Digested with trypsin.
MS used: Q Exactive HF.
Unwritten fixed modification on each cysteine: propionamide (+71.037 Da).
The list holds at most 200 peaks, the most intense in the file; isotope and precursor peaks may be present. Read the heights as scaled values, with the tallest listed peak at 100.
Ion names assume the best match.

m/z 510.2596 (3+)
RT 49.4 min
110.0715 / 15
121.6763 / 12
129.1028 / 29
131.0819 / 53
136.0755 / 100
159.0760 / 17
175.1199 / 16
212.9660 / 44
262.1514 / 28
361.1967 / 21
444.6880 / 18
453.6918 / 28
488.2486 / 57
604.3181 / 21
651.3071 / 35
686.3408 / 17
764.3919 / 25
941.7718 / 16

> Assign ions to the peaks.
175.1199 y1, 262.1514 y2, 488.2486 y4, 651.3071 y5, 764.3919 y6, 604.3181 y10++, 159.0760 b2, 131.0819 a2, 136.0755 imm. Y

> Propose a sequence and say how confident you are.
#1 SAYSLDKLYPESR, 99%